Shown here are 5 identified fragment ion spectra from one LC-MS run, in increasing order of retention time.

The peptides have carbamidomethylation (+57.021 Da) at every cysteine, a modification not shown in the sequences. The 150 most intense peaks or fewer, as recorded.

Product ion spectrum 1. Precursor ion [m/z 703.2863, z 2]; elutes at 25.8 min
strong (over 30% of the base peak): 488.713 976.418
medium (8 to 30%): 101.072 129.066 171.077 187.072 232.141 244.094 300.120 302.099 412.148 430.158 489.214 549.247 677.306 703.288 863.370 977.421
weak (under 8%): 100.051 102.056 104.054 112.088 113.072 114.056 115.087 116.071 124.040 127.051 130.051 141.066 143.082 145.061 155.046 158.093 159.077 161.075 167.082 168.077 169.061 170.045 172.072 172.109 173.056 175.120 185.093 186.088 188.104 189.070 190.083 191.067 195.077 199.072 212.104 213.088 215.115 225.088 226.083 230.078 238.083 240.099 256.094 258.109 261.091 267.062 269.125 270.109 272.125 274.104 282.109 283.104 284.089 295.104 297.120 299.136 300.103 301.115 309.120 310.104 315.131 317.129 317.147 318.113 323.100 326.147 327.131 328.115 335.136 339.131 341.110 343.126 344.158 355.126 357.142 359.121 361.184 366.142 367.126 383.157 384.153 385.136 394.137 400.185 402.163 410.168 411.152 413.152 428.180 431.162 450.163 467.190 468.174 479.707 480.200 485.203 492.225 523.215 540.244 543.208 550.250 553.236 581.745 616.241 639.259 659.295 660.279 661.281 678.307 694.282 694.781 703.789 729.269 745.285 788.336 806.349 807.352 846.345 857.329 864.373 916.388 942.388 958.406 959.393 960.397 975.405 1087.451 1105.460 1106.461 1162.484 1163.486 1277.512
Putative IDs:
* GADGEP[+15.9949]GEQGMEGR [99%]
Peaks accounted for: a2 = 101.072; imm E = 102.056; imm M = 104.054; imm R-NH3 = 112.088; b2 = 129.066; int. P[+15.9949]G-CO = 143.082; int. DG-CO = 145.061; y1-NH3 = 158.093; int. AD-CO = 159.077; int. GM-CO = 161.075; int. P[+15.9949]G = 171.077; int. DG = 173.056; y1 = 175.120; int. QG = 186.088; int. AD = 187.072; int. GM = 189.070; y2-NH3 = 215.115; b3-H2O = 226.083; y2 = 232.141; int. EQ-H2O = 240.099; b3 = 244.094; int. EQ = 258.109; int. ME = 261.091; int. GEP[+15.9949]-H2O = 282.109; b4-H2O = 283.104; int. DGE-H2O = 284.089; int. GEQ-H2O = 297.120; int. GME-H2O = 300.103; int. GEP[+15.9949] = 300.120; b4 = 301.115; int. DGE = 302.099; int. GEQ = 315.131; int. QGM = 317.129; int. GME = 318.113; y3-NH3 = 344.158; int. GEP[+15.9949]G = 357.142; y3 = 361.184; a5 = 402.163; b5-H2O = 412.148; b5-H2O 13C = 413.152; int. P[+15.9949]GEQ = 428.180; b5 = 430.158; b5 13C = 431.162; y9-H2O++ = 479.707; y9-NH3++ = 480.200; int. P[+15.9949]GEQG = 485.203; y9++ = 488.713; y9++ 13C = 489.214; y4 = 492.225; b6 = 543.208; y5 = 549.247; y5 13C = 550.250; y10++ = 553.236; y11++ = 581.745; int. P[+15.9949]GEQGM = 616.241; y12++ = 639.259; y6-H2O = 659.295; y6-NH3 = 660.279; y6-NH3 13C = 661.281; y6 = 677.306; y6 13C = 678.307; precursor-H2O++ = 694.282; precursor-H2O++ 13C = 694.781; precursor++ = 703.288; precursor++ 13C = 703.789; b8 = 729.269; y7-H2O = 788.336; y7 = 806.349; y7 13C = 807.352; y8-NH3 = 846.345; b9 = 857.329; y8 = 863.370; y8 13C = 864.373; y9-H2O = 958.406; y9-NH3 = 959.393; y9-NH3 13C = 960.397; y9 = 976.418; y9 13C = 977.421; y10-H2O = 1087.451; y10 = 1105.460; y10 13C = 1106.461; y11 = 1162.484; y11 13C = 1163.486; y12 = 1277.512

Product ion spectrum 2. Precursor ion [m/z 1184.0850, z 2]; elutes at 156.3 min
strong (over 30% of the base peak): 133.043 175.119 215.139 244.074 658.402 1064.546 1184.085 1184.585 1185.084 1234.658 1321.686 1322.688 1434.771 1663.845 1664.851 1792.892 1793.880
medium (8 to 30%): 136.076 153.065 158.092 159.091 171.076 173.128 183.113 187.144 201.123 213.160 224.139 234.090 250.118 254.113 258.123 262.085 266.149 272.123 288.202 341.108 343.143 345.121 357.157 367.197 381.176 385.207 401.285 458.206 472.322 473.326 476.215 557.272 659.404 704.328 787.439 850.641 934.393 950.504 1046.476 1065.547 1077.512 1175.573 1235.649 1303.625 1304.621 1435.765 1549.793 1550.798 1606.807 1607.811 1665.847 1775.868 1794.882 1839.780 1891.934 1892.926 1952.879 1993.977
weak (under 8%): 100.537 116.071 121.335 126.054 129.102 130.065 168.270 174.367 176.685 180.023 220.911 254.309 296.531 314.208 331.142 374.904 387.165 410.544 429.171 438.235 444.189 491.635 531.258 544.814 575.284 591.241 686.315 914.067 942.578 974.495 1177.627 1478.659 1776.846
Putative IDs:
* LTCTVEGGDISGINYEWALLR [99%]
Peaks accounted for: imm C(cam) = 133.043; imm Y = 136.076; y1-NH3 = 158.092; imm W = 159.091; int. TV-CO = 173.128; y1 = 175.119; int. TV-H2O = 183.113; a2 = 187.144; int. TV = 201.123; b2 = 215.139; int. TC-CO = 234.090; int. TC-H2O = 244.074; int. WA = 258.123; int. TC = 262.085; y2 = 288.202; b3-H2O = 357.157; int. EWA = 387.165; y3 = 401.285; b4-H2O = 458.206; y4 = 472.322; y4 13C = 473.326; b4 = 476.215; b5-H2O = 557.272; b5 = 575.284; y5 = 658.402; y5 13C = 659.404; b6-H2O = 686.315; b6 = 704.328; y6 = 787.439; y7 = 950.504; b10 = 1046.476; y8 = 1064.546; y8 13C = 1065.547; precursor-NH3++ = 1175.573; y9 = 1177.627; precursor++ = 1184.085; precursor++ 13C = 1184.585; precursor++ 13C2 = 1185.084; y10 = 1234.658; b13 = 1303.625; b13 13C = 1304.621; y11 = 1321.686; y11 13C = 1322.688; y12 = 1434.771; y12 13C = 1435.765; y13 = 1549.793; y13 13C = 1550.798; y14 = 1606.807; y14 13C = 1607.811; y15 = 1663.845; y15 13C = 1664.851; y15 13C2 = 1665.847; y16-NH3 = 1775.868; y16 = 1792.892; y16 13C = 1793.880; y16 13C2 = 1794.882; y17 = 1891.934; y17 13C = 1892.926

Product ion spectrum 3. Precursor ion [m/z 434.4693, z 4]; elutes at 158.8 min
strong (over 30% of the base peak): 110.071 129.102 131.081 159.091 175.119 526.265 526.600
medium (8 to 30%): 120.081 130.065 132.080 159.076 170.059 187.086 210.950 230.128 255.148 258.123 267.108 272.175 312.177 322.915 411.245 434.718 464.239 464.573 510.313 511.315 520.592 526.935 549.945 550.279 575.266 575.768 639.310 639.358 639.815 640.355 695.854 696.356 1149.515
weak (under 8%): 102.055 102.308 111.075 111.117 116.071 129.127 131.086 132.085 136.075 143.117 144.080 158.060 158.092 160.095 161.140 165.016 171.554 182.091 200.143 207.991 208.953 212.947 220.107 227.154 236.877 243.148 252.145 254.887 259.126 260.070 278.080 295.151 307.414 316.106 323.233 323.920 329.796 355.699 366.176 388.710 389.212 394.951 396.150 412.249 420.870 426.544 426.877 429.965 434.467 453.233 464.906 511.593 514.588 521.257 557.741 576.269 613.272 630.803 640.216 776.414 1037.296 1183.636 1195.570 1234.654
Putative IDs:
* SAWLKDEEHEVVHR [99%]
Peaks accounted for: imm E = 102.055; imm H = 110.071; imm H 13C = 111.075; a2 = 131.081; a2 13C = 132.085; y1-NH3 = 158.092; b2 = 159.076; imm W = 159.091; imm W 13C = 160.095; y1 = 175.119; int. AW-CO = 230.128; int. AW = 258.123; int. AW 13C = 259.126; int. EH = 267.108; y2-NH3 = 295.151; y2 = 312.177; b9+++ = 366.176; y6++ = 388.710; y6++ 13C = 389.212; y12++++ = 394.951; int. EEH = 396.150; y3 = 411.245; y3 13C = 412.249; y10+++ = 426.544; y10+++ 13C = 426.877; precursor-H2O++++ = 429.965; precursor++++ = 434.467; y7++ = 453.233; y11+++ = 464.239; y11+++ 13C = 464.573; y11+++ 13C2 = 464.906; y4 = 510.313; y4 13C = 511.315; y12+++ = 526.265; y12+++ 13C = 526.600; y12+++ 13C2 = 526.935; y13+++ = 549.945; y13+++ 13C = 550.279; y9++ = 575.266; y9++ 13C = 575.768; y9++ 13C2 = 576.269; b10++ = 613.272; y10-NH3++ = 630.803; y10++ = 639.310; y5 = 639.358; y10++ 13C = 639.815; y5 13C = 640.355; y11++ = 695.854; y11++ 13C = 696.356; y6 = 776.414; y9 = 1149.515

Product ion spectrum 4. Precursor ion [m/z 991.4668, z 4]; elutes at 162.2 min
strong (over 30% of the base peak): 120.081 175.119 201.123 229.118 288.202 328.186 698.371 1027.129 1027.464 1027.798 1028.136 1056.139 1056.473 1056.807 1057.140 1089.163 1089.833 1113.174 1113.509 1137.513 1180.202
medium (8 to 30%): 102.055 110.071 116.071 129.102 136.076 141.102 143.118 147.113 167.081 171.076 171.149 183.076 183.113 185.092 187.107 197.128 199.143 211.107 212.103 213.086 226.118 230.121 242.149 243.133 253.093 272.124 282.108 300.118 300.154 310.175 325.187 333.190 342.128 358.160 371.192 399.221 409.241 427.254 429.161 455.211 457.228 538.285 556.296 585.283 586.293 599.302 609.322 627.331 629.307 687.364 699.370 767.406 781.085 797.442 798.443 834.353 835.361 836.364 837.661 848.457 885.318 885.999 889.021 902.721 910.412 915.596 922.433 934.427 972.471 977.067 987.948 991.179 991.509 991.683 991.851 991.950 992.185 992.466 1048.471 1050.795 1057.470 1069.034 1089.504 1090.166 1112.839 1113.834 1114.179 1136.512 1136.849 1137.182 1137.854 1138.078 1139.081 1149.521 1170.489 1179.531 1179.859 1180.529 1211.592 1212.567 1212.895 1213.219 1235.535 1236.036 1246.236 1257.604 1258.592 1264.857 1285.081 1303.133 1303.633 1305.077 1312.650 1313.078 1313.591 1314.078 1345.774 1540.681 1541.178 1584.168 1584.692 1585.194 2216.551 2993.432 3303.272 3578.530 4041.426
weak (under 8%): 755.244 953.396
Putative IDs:
* EVVVEAAVSPDELGVTDDDHDENSKTAYEAFVQDLR [90%]
Peaks accounted for: a1 = 102.055; imm H = 110.071; imm F = 120.081; imm Y = 136.076; int. SP-H2O = 167.081; int. VV-CO = 171.149; y1 = 175.119; int. SP = 185.092; int. VS = 187.107; int. VV = 199.143; a2 = 201.123; b2-H2O = 211.107; int. PD = 213.086; b2 = 229.118; b2 13C = 230.121; int. AAV = 242.149; int. EL = 243.133; int. DH = 253.093; int. EAA = 272.124; int. SPD-H2O = 282.108; y2 = 288.202; int. SPD = 300.118; int. VEA = 300.154; b3-H2O = 310.175; b3 = 328.186; int. PDE = 342.128; int. DEL = 358.160; int. VEAA = 371.192; int. VVEA = 399.221; b4-H2O = 409.241; b4 = 427.254; int. SPDE = 429.161; int. PDEL = 455.211; b5-H2O = 538.285; b5 = 556.296; b6-H2O = 609.322; b6 = 627.331; y16+++ = 629.307; b7 = 698.371; b7 13C = 699.370; b8 = 797.442; y7 = 848.457; y27+++ = 1027.129; y27+++ 13C = 1027.464; y27+++ 13C2 = 1027.798; y27+++ 13C3 = 1028.136; y28+++ = 1056.139; y28+++ 13C = 1056.473; y28+++ 13C2 = 1056.807; y28+++ 13C3 = 1057.140; y29+++ = 1089.163; y29+++ 13C = 1089.504; y29+++ 13C2 = 1089.833; y29+++ 13C3 = 1090.166; y30+++ = 1112.839; y30+++ 13C = 1113.174; y30+++ 13C2 = 1113.509; y30+++ 13C3 = 1113.834; y31+++ = 1136.512; y31+++ 13C = 1136.849; y31+++ 13C2 = 1137.182; y31+++ 13C3 = 1137.513; y32+++ = 1179.531; y32+++ 13C = 1179.859; y32+++ 13C2 = 1180.202; y32+++ 13C3 = 1180.529; y10 = 1211.592; y33+++ = 1212.567; y33+++ 13C = 1212.895; y33+++ 13C2 = 1213.219; y11 = 1312.650; y23++ = 1313.078; y23++ 13C = 1313.591; b30-H2O++ = 1584.692; b30-H2O++ 13C = 1585.194

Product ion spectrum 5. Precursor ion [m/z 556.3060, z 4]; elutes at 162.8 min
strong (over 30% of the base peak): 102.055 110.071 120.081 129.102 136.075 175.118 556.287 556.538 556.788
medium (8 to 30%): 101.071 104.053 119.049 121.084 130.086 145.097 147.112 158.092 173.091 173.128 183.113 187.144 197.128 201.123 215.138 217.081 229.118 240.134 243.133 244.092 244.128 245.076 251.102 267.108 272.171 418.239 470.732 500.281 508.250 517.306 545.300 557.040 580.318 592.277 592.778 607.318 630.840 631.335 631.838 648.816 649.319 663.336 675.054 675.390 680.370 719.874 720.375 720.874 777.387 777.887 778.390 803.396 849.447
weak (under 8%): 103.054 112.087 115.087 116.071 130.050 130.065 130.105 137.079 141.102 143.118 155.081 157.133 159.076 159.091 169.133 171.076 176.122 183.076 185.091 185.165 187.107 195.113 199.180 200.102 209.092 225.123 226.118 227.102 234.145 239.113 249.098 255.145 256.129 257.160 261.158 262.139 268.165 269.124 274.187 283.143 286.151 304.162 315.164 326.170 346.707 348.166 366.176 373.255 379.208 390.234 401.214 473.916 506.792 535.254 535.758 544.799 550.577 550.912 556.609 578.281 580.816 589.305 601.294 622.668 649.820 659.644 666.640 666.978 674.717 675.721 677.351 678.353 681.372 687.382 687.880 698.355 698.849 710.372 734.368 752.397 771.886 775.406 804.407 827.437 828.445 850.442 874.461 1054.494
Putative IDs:
* LQHEVIELTATIDQLQKDK [99%]
Peaks accounted for: imm Q = 101.071; imm E = 102.055; imm H = 110.071; y1-H2O = 129.102; y1-NH3 = 130.086; y1 = 147.112; y3-NH3++ = 187.107; b2-NH3 = 225.123; y2-H2O = 244.128; y2 = 262.139; b5++ = 304.162; b3 = 379.208; y3 = 390.234; y4-H2O = 500.281; b4 = 508.250; y9++ = 544.799; y10++ = 580.318; y10++ 13C = 580.816; b5-H2O = 589.305; b5 = 607.318; y11++ = 630.840; y12++ = 687.382; y12++ 13C = 687.880; b7 = 849.447; y7 = 874.461

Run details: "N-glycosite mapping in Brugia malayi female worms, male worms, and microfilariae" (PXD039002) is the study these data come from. Derived from Brugia malayi. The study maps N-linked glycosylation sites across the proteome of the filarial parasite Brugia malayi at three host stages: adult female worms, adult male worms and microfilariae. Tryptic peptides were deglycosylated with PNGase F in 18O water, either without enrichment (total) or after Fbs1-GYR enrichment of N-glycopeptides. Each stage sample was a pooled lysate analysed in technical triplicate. Sample details: material: whole worms; time: adult male; treatment: PNGase F deglycosylation in 18O water; extract: total tryptic peptides (no enrichment). Digestion was done with trypsin. Analysis was carried out on Q Exactive.